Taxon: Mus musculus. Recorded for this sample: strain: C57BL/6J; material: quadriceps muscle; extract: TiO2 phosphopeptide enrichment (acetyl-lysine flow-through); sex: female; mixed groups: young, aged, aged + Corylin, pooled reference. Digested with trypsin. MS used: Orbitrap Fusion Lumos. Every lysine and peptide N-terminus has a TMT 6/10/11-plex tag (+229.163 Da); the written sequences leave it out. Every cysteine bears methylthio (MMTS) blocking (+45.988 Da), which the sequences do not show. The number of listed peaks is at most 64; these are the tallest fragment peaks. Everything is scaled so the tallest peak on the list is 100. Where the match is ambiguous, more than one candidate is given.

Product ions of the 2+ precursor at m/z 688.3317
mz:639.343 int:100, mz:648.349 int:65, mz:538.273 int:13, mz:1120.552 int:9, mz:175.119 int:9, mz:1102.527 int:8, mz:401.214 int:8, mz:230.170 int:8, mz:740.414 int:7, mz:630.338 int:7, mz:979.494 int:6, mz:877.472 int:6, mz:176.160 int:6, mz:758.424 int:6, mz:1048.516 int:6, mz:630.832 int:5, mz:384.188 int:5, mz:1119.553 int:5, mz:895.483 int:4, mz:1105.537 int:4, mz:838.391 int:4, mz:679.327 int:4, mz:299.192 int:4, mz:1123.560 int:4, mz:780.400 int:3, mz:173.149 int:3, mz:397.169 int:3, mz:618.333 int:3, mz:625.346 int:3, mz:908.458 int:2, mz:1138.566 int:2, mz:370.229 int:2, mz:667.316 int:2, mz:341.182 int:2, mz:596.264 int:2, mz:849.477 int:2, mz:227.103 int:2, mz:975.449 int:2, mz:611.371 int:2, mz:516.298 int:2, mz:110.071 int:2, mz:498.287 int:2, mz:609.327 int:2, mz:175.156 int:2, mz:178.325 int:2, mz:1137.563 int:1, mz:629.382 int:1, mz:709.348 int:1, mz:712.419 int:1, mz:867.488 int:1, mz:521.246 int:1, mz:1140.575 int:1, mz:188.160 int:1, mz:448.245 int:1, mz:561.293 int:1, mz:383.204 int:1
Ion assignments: immonium H 110.071, y1 175.119, internal-PE 227.103, intact tag 230.170, b2-H3PO4 370.229, y3-H2O 383.204, y3-NH3 384.188, b1 397.169, y3 401.214, b3-H3PO4 498.287, y4-NH3 521.246, y4 538.273, b3 596.264, b4-H3PO4 611.371, precursor-H3PO4++ 639.343, y5 667.316, precursor-H2O++ 679.327, b4 709.348, b5-H3PO4 740.414, y6 780.400, b5 838.391, b6-H3PO4 877.472, y7 908.458, b6 975.449, y8 979.494
Proposed peptide: S(ph)AQLEHPER (confidence 99%)
Mods: phosphorylation on S1
Precursor error: -0.5 ppm
Matched intensity: 55%
Species: Mus musculus
Observed mass: 1374.649 Da